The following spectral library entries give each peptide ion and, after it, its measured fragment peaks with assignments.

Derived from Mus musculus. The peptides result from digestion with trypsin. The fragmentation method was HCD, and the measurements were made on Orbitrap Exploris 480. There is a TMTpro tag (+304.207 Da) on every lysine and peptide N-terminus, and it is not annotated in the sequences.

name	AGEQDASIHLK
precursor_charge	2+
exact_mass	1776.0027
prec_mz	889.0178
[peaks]
> 175.120: 12
> 226.606: 34
> 226.614: 67
> 230.172: 48
> 233.182: 10
> 305.216: 33 <tag ion>
> 348.259: 10 <a1>
> 376.254: 29 <b1>
> 388.290: 9
> 433.276: 11 <b2>
> 434.260: 9
> 451.322: 76 <y1>
> 562.319: 17 <b3>
> 564.408: 63 <y2>
> 607.314: 15 <b9^2+>
> 690.379: 15 <b4>
> 701.468: 100 <y3>
> 805.407: 58 <b5>
> 814.553: 21 <y4>
> 876.445: 17 <b6>
> 901.587: 17 <y5>
> 935.484: 10 <a7>
> 945.465: 11 <b7-H2O>
> 963.477: 72 <b7>
> 972.624: 43 <y6>
> 1048.563: 10 <a8>
> 1058.560: 24 <b8-H2O>
> 1076.563: 48 <b8>
> 1185.625: 8 <a9>
> 1213.621: 52 <b9>
> 1255.732: 17
> 1326.711: 10 <b10>
> 1401.775: 12 <y10>
> 1472.815: 10
> 1604.881: 12
> 1614.899: 10
> 1615.889: 63
> 1616.892: 68
> 1619.893: 36
> 1621.902: 54
Reliability: 0.99

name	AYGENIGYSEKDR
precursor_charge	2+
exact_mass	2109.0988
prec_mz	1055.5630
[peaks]
> 175.120: 45 <y1>
> 226.606: 21
> 226.614: 37
> 230.172: 24
> 305.216: 17 <tag ion>
> 348.258: 18 <a1>
> 376.253: 53 <b1>
> 511.324: 9 <a2>
> 539.318: 21 <b2>
> 596.340: 9 <b3>
> 697.387: 9 <a4>
> 722.452: 26 <y3>
> 725.384: 19 <b4>
> 839.428: 28 <b5>
> 938.528: 16 <y5>
> 952.512: 13 <b6>
> 1009.534: 10 <b7>
> 1046.556: 13 <p-H2O^2+>
> 1047.053: 28 <p-NH3^2+>
> 1101.595: 9 <y6>
> 1141.591: 8 <y7-NH3>
> 1158.615: 36 <y7>
> 1271.698: 15 <y8>
> 1368.717: 12 <y9-NH3>
> 1385.743: 28 <y9>
> 1571.810: 22 <y11>
> 1734.872: 37 <y12>
> 1774.874: 10
> 1775.868: 14
> 1779.879: 8
> 1780.885: 11
> 1805.911: 16
> 1880.955: 13
> 1930.971: 10
> 1931.962: 20
> 1935.983: 19
> 1947.991: 25
> 1948.985: 79
> 1952.990: 61
> 1954.999: 100
Reliability: 0.99

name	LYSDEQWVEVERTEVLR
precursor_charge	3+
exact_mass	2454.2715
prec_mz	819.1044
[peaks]
> 136.077: 14 <imm Y>
> 159.093: 54 <imm W>
> 175.120: 100 <y1>
> 226.607: 34
> 226.616: 20
> 230.172: 18
> 305.217: 12 <tag ion>
> 387.238: 11 <y6^2+>
> 387.274: 22 <y3>
> 390.306: 10 <a1>
> 418.301: 28 <b1>
> 501.294: 12 <y8^2+>
> 581.366: 15 <b2>
> 617.366: 17 <y5>
> 668.398: 9 <b3>
> 756.441: 11 <y6-NH3>
> 772.419: 11 <y12^2+>
> 772.921: 19 <y12^2+ iso1>
> 783.426: 39 <b4>
> 836.942: 41 <y13^2+>
> 837.444: 88
> 885.486: 19 <y7-NH3>
> 912.469: 24 <b5>
> 938.473: 14
> 984.555: 16 <y8-NH3>
> 1020.006: 30
> 1035.521: 14
> 1040.528: 37 <b6>
> 1070.591: 9
> 1113.599: 36 <y9-NH3>
> 1114.070: 18
> 1139.572: 13
> 1141.587: 25
> 1147.586: 19
> 1148.085: 57
> 1150.089: 72
> 1164.088: 10
> 1212.667: 22 <y10-NH3>
> 1398.749: 13 <y11-NH3>
> 1399.752: 18 <y11-NH3 iso1>
Reliability: 0.99

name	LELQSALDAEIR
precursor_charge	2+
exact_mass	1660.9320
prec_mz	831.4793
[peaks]
> 120.082: 14
> 136.077: 10
> 158.093: 12 <y1-NH3>
> 175.120: 57 <y1>
> 217.083: 14
> 226.607: 14
> 226.615: 20
> 230.172: 20
> 233.182: 11
> 245.079: 13
> 255.147: 17
> 271.178: 12 <y2-NH3>
> 288.205: 61 <y2>
> 305.216: 21 <tag ion>
> 312.158: 12
> 326.173: 23
> 390.306: 11 <a1>
> 418.301: 20 <b1>
> 451.323: 22
> 488.286: 100 <y4>
> 547.345: 28 <b2>
> 660.430: 22 <b3>
> 787.435: 10 <y7>
> 788.488: 17 <b4>
> 800.453: 10
> 874.469: 16 <y8>
> 875.523: 11 <b5>
> 946.559: 11 <b6>
> 1002.528: 11 <y9>
> 1115.612: 27 <y10>
> 1174.674: 13 <b8>
> 1244.657: 22 <y11>
> 1483.792: 14
> 1484.792: 14
> 1489.813: 9
> 1499.817: 30
> 1500.815: 73
> 1501.815: 95
> 1504.825: 43
> 1506.832: 58
Reliability: 0.99